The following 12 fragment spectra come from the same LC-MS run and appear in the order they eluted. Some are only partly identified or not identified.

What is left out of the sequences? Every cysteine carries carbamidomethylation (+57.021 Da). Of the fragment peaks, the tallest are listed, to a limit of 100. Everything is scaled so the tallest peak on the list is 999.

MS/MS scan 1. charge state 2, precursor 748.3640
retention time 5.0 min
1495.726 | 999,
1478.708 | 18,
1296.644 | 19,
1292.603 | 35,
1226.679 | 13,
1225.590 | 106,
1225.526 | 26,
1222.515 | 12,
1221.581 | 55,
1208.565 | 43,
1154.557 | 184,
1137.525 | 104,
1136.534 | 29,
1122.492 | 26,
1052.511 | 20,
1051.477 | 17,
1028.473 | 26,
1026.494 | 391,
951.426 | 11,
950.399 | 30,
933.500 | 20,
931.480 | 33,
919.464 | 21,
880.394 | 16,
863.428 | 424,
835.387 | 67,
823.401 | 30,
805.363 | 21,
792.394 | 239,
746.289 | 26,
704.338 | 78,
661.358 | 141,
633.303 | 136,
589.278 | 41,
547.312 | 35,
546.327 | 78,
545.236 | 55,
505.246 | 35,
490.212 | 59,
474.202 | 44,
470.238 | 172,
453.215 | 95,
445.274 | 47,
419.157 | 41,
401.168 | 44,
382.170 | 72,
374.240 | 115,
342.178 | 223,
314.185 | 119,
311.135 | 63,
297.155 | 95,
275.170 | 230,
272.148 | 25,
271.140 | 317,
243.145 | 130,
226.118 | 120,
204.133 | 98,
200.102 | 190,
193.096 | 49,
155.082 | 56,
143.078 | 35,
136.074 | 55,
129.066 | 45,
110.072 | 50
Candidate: AGAAAQYAMDTAVAGK (confidence 0.99)
Elemental formula: C63H102N18O22S
Precursor neutral mass: 1494.713 Da
Labelled peaks:
y2 +GK 204.133
y3 +A 275.170
y4 +V 374.240
y5 +A 445.274
y6 +T 546.327
y7 +D 661.358
y8 +M 792.394
y9 +A 863.428
y10 +Y 1026.494
y11 +Q 1154.557
y12 +A 1225.590
y13 +A 1296.644
b2 +AG 129.066
b3 +A 200.102
b4 +A 271.140
b5 +A 342.178
b6 +Q 470.238
b7 +Y 633.303
b8 +A 704.338
b9 +M 835.387
b10 +D 950.399
b12 +TA 1122.492
b13 +V 1221.581
b14 +A 1292.603
y10-NH3++ 505.246
y11-H2O 1136.534
y11-NH3 1137.525
y12-NH3 1208.565
b6-NH3 453.215
a4 243.145
a5 314.185
precursor 1495.726
Y immonium 136.074

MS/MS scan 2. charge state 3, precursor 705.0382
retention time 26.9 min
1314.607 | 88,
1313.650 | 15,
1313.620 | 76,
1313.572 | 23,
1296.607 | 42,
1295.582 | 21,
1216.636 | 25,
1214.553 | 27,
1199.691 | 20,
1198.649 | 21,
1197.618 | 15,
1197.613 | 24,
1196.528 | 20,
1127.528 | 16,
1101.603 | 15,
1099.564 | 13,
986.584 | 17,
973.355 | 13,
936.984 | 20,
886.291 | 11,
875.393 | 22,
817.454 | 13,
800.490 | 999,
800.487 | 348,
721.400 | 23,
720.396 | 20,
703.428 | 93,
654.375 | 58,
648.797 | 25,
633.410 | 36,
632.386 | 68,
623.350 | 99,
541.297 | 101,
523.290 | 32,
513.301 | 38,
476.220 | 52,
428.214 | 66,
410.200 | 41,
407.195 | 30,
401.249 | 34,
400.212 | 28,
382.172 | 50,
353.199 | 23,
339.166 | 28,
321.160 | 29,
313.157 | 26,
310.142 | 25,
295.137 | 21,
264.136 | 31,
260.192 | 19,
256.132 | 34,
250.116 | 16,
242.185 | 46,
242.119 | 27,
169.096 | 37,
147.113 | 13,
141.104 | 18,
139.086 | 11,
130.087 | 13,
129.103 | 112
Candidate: KLPSQS[Phospho]PPPDSVPASTALIK (confidence 0.90); else KLPS[Phospho]QSPPPDSVPASTALIK (confidence 0.10)
The peaks do not settle the modification site.
Elemental formula: C91H154N23O32P
Precursor neutral mass: 2112.093 Da
Labelled peaks for the first candidate:
y1 +K 147.113
y2 +I 260.192
y6 632.386
y7 +A 703.428
y8 +P 800.487
y10 +SV 986.584
y11 +D 1101.603
y12 +P 1198.649
b2 +KL 242.185
b10 1127.528
b11 +S 1214.553
b12 +V 1313.620
y1-H2O 129.103
y1-NH3 130.087
b6-H3PO4 623.350
b7-H3PO4 720.396
b8-H3PO4 817.454
b11-H2O 1196.528
b12-H2O 1295.582
b12-NH3 1296.607
b12-NH3++ 648.797
int PASTA 428.214
int PASTAL 541.297

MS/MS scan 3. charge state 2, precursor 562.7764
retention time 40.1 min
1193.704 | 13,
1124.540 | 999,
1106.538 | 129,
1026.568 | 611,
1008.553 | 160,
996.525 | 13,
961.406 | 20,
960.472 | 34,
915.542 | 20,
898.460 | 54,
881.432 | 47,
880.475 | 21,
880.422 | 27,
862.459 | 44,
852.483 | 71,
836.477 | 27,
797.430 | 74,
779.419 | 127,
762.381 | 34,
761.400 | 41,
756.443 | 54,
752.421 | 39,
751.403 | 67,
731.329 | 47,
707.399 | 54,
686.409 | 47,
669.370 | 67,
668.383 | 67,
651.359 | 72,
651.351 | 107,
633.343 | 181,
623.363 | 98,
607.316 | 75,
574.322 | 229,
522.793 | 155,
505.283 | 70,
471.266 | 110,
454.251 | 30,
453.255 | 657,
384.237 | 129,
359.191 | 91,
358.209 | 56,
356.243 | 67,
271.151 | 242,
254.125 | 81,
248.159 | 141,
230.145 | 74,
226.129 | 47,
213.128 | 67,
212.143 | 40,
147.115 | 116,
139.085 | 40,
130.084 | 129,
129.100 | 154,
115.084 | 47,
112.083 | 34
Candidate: GGRLS[Phospho]PTQTK (confidence 0.98)
Elemental formula: C43H78N15O18P
Precursor neutral mass: 1123.538 Da
Labelled peaks:
y1 +K 147.115
y2 +T 248.159
y5 +PTQ 574.322
b3 +GGR 271.151
b4 +L 384.237
y1-NH3 130.084
y2-H2O 230.145
y3-H2O 358.209
y3-NH3 359.191
b3-NH3 254.125
b5-H3PO4 453.255
b7-H3PO4 651.359
b7-H2O 731.329
b8-H3PO4 779.419
b9-H3PO4 880.475
b9-NH3 961.406
a4 356.243

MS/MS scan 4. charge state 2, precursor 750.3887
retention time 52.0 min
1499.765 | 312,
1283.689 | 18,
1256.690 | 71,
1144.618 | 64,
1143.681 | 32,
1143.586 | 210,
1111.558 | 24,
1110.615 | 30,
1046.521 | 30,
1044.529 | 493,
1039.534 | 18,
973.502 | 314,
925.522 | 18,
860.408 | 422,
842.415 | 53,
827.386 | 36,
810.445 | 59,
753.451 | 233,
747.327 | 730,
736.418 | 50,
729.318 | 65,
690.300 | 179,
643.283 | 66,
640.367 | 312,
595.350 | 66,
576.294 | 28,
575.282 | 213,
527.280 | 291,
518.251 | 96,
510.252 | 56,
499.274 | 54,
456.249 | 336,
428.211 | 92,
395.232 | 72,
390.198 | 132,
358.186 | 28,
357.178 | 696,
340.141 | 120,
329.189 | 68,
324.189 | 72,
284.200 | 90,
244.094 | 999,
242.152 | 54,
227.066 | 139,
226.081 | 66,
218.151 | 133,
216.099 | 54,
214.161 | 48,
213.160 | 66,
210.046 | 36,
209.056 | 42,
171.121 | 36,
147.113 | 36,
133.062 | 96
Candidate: DQLVAILGDGGAGDAK (confidence 0.99)
Elemental formula: C63H106N18O24
Precursor neutral mass: 1498.763 Da
Labelled peaks:
y1 +K 147.113
y2 +A 218.151
y4 +GD 390.198
y6 +GA 518.251
y7 +G 575.282
y8 +D 690.300
y9 +G 747.327
y10 +L 860.408
y11 +I 973.502
y12 +A 1044.529
y13 +V 1143.586
y14 +L 1256.690
b2 +DQ 244.094
b3 +L 357.178
b4 +V 456.249
b5 +A 527.280
b6 +I 640.367
b7 +L 753.451
b11 1039.534
y9-H2O 729.318
y10-H2O 842.415
b2-H2O 226.081
b2-NH3 227.066
b5-NH3 510.252
b7-NH3 736.418
a2 216.099
a3 329.189
precursor 1499.765
int LV 213.160

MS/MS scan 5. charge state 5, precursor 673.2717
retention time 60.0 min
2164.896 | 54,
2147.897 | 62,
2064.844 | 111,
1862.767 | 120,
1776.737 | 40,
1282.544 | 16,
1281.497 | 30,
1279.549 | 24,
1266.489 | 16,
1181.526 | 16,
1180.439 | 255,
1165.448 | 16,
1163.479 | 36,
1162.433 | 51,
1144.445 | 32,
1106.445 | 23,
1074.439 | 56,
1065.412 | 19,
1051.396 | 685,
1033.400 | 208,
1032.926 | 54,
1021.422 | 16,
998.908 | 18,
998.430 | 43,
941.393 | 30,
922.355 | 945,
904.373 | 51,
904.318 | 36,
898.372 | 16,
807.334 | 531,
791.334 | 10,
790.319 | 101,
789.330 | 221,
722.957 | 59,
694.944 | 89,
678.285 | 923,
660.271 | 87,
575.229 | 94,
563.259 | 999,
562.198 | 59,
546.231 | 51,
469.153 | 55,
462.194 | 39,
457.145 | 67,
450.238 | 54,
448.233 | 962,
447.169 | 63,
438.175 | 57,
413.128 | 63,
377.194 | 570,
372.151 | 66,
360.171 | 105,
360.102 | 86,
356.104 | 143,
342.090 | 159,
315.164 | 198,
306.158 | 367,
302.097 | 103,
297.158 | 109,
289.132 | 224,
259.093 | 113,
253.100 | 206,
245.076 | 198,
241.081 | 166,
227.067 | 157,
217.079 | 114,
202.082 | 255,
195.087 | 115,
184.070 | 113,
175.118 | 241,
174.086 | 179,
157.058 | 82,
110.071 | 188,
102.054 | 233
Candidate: NSIAGHGHDHDHGQDTGGSNSTEEDEDDAAMR (confidence 0.90)
Elemental formula: C129H192N46O59S
Precursor neutral mass: 3361.322 Da
Labelled peaks:
y1 +R 175.118
y2 +M 306.158
y3 +A 377.194
y4 +A 448.233
y5 +D 563.259
y6 +D 678.285
y7 +E 807.334
y8 +D 922.355
y9 +E 1051.396
y10 +E 1180.439
y11 +T 1281.497
b2 +NS 202.082
b3 +I 315.164
y2-NH3 289.132
y3-NH3 360.171
y5-NH3 546.231
y6-H2O 660.271
y10-H2O 1162.433
b2-H2O 184.070
b3-H2O 297.158
b19-H2O 1862.767
b22-H2O 2164.896
a2 174.086
int GH 195.087
int ED-H2O 227.067
int EE-H2O 241.081
int ED 245.076
int EE 259.093
int DDA 302.097
int DED-H2O 342.090
int DED 360.102
int DHGQ 438.175
int HGHD 447.169
E immonium 102.054
H immonium 110.071

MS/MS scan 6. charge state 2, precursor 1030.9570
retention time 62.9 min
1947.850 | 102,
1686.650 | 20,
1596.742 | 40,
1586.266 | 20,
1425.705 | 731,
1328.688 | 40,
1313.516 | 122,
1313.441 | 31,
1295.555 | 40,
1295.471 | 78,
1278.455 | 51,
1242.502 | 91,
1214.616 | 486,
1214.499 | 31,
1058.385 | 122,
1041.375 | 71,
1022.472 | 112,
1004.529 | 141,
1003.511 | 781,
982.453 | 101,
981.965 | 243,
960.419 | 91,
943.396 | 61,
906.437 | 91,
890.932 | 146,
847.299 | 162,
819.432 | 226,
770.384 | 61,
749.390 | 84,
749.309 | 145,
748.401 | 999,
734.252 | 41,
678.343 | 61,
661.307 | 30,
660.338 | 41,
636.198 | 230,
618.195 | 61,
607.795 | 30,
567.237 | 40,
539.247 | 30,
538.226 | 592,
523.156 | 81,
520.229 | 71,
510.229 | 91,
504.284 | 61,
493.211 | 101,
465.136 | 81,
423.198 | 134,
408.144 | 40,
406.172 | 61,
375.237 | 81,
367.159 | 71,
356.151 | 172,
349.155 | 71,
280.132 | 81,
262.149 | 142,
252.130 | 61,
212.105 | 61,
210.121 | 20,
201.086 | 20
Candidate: [Acetyl]-AS[Phospho]PSGNPNPNPSAPFELSR (confidence 0.90); else [Acetyl]-ASPS[Phospho]GNPNPNPSAPFELSR (confidence 0.10)
The peaks do not settle the modification site.
Elemental formula: C85H130N25O33P
Precursor neutral mass: 2059.899 Da
Labelled peaks for the first candidate:
y2 +SR 262.149
y3 +L 375.237
y4 +E 504.284
y6 +PF 748.401
y7 +A 819.432
y9 +PS 1003.511
y11 +PN 1214.616
y13 +PN 1425.705
y14++ +N 770.384
y17++ +PSG 890.932
y18 +S[Phospho] 1947.850
b4 465.136
b6 +GN 636.198
b8 +PN 847.299
b10 +PN 1058.385
b12 +PS 1242.502
b13 +A 1313.516
b16 +PFE 1686.650
b3-H3PO4 280.132
b4-H3PO4 367.159
b6-H3PO4 538.226
b6-H2O 618.195
b8-H3PO4 749.309
b10-H3PO4 960.419
b10-NH3 1041.375
precursor-H3PO4++ 981.965
int NPNP 423.198

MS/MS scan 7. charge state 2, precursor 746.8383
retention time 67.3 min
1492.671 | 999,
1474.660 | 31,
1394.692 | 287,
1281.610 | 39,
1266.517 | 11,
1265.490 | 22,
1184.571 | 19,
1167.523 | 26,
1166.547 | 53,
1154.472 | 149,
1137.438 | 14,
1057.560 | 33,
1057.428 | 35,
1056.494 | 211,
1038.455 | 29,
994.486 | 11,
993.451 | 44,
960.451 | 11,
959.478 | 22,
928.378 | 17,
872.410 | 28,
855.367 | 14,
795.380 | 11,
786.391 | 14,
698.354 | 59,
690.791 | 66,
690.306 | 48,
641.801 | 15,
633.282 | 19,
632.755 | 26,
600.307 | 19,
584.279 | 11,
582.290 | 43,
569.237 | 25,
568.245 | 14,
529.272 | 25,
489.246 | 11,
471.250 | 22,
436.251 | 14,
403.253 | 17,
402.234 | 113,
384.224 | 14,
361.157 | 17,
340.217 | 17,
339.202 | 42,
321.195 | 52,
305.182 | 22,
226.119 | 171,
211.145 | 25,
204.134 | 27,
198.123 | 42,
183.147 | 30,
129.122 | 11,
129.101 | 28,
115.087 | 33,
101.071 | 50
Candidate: IPQPSSGQES[Phospho]PTGK (confidence 0.98)
Elemental formula: C59H98N17O26P
Precursor neutral mass: 1491.662 Da
Labelled peaks:
y2 +GK 204.134
y3 +T 305.182
y4 +P 402.234
y5 +S[Phospho] 569.237
y10 1057.428
y11 +P 1154.472
y13++ +PQ 690.306
b2 +IP 211.145
b3 +Q 339.202
b4 +P 436.251
y1-H2O 129.101
y4-H2O 384.224
y5-H3PO4 471.250
y6-H3PO4 600.307
y9-H3PO4 872.410
y11-H3PO4 1056.494
y11-NH3 1137.438
y12-H3PO4 1184.571
y12-NH3 1265.490
y12-H2O++ 632.755
y13-H3PO4 1281.610
b3-H2O 321.195
b10-H3PO4 993.451
a2 183.147
precursor 1492.671
Q immonium 101.071

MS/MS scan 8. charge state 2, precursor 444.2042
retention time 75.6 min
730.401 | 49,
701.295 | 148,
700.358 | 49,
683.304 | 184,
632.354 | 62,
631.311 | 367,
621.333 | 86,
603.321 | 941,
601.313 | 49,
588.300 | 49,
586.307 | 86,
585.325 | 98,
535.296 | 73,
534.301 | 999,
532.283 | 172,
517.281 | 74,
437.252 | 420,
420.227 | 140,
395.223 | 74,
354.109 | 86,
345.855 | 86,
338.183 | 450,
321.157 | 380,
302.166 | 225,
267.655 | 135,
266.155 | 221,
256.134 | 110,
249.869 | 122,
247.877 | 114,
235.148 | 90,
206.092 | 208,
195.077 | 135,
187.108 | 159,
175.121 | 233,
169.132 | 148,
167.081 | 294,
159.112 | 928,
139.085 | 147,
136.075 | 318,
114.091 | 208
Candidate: SVS[Phospho]PVYR (confidence 0.99)
Elemental formula: C36H59N10O14P
Precursor neutral mass: 886.394 Da
Labelled peaks:
y1 +R 175.121
y2 +Y 338.183
y3 +V 437.252
y4 +P 534.301
y4++ 267.655
y5 +S[Phospho] 701.295
b2 +SV 187.108
b3 +S[Phospho] 354.109
y2-NH3 321.157
y3-NH3 420.227
y4-NH3 517.281
y5-H3PO4 603.321
y5-H2O 683.304
y5-H3PO4++ 302.166
b3-H3PO4 256.134
a2 159.112
precursor-H3PO4++ 395.223
Y immonium 136.075

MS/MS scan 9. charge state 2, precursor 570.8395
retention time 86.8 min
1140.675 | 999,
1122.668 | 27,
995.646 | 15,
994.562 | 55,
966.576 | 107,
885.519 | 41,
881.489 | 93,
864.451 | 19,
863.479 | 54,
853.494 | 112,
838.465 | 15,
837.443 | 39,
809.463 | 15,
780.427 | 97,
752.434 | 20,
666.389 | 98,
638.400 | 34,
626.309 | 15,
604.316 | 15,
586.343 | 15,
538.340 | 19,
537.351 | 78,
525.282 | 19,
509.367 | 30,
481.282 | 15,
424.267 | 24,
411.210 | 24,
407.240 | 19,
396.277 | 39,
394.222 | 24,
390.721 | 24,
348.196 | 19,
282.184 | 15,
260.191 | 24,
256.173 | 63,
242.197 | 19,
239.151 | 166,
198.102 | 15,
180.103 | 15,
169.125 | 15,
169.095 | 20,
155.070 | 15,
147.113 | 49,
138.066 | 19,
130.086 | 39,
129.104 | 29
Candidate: VRPALENTLK (confidence 0.99)
Elemental formula: C50H89N15O15
Precursor neutral mass: 1139.664 Da
Labelled peaks:
y1 +K 147.113
y8 885.519
b2 +VR 256.173
b4 +PA 424.267
b5 +L 537.351
b6 +E 666.389
b7 +N 780.427
b7++ 390.721
b8 +T 881.489
b9 +L 994.562
y1-NH3 130.086
b2-NH3 239.151
b4-NH3 407.240
b8-H2O 863.479
b8-NH3 864.451
a6 638.400
a8 853.494
a9 966.576
precursor 1140.675

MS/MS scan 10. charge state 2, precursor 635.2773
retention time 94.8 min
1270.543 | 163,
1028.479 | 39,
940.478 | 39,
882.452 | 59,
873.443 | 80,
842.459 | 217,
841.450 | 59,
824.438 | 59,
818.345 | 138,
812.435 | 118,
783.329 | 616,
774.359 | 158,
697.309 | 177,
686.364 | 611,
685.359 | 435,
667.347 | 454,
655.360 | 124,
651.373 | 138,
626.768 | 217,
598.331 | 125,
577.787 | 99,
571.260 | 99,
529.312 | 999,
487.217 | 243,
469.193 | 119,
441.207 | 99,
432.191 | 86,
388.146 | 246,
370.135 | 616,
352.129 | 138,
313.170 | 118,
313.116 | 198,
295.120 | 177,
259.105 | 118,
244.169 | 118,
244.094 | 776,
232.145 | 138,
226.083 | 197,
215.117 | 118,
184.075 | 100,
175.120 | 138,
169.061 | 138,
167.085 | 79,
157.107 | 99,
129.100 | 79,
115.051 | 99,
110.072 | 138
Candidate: [Acetyl]-SGGSGVSS[Phospho]PSLGR (confidence 0.98)
Elemental formula: C47H81N16O23P
Precursor neutral mass: 1268.540 Da
Labelled peaks:
y1 +R 175.120
y2 +G 232.145
y5 +PSL 529.312
b3 +[Acetyl]-SGG 244.094
b5 +SG 388.146
b6 +V 487.217
y2-NH3 215.117
y6-H3PO4 598.331
y7-H3PO4 685.359
y9-H3PO4 841.450
b2-H2O 169.061
b3-H2O 226.083
b4-H2O 313.116
b5-H2O 370.135
precursor-NH3++ 626.768
int GG 115.051
int GGSG 259.105

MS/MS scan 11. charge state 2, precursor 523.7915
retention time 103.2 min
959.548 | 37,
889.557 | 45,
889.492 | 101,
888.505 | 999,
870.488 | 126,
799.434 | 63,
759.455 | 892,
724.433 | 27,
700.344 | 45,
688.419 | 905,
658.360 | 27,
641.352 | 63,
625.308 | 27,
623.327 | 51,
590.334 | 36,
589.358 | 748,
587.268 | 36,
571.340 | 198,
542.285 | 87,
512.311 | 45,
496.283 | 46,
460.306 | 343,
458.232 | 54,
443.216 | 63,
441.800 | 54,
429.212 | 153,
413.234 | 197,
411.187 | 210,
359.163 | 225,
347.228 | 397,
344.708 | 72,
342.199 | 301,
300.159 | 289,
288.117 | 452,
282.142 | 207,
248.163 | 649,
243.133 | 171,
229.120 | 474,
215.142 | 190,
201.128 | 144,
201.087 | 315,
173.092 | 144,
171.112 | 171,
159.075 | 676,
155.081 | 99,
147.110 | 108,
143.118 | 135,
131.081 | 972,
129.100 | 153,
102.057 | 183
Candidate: SAEAVELVTK (confidence 0.99)
Elemental formula: C45H79N11O17
Precursor neutral mass: 1045.568 Da
Labelled peaks:
y1 +K 147.110
y2 +T 248.163
y3 +V 347.228
y4 +L 460.306
y5 +E 589.358
y6 +V 688.419
y7 +A 759.455
y8 +E 888.505
y9 +A 959.548
b2 +SA 159.075
b3 +E 288.117
b4 +A 359.163
b5 +V 458.232
b6 +E 587.268
b7 +L 700.344
b8 +V 799.434
y5-H2O 571.340
y8-H2O 870.488
a2 131.081
int AV-CO 143.118
int AV 171.112
int AE-CO 173.092
int AE 201.087
int VE 229.120
int EL 243.133

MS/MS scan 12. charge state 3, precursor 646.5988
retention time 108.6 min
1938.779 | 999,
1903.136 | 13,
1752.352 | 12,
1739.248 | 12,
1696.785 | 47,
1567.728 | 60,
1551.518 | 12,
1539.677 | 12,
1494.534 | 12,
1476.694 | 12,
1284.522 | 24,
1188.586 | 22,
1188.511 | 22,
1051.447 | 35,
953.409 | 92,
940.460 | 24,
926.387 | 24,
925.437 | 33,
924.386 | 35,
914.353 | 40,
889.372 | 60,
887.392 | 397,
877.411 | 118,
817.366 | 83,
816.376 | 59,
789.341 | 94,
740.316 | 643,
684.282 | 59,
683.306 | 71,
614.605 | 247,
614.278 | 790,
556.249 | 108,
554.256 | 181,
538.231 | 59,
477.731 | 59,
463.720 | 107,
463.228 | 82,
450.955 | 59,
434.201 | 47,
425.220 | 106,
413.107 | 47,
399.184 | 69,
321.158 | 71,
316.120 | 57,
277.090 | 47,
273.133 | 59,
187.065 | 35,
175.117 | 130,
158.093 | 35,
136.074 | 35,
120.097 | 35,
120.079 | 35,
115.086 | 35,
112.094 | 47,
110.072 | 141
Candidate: S[Phospho]GESGRPYHFGEESYR (confidence 0.60); else SGES[Phospho]GRPYHFGEESYR (confidence 0.35)
The peaks do not settle the modification site.
Precursor neutral mass: 1936.775 Da
Labelled peaks for the first candidate:
y1 +R 175.117
y3 +SY 425.220
y4 +E 554.256
y5 +E 683.306
y6 +G 740.316
y7 +F 887.392
b8 914.353
y1-NH3 158.093
y2-NH3 321.158
b6-H3PO4 556.249
b8-H3PO4 816.376
b9-H3PO4 953.409
H immonium 110.072
F immonium 120.079
Y immonium 136.074

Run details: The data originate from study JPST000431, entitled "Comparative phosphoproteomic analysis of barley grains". Experimental condition: organism: Hordeum vulgare; material: seed embryo; extract: phosphopeptide enrichment (HAMMOC). Protein cleavage by trypsin. Instrument for these spectra: TripleTOF 5600.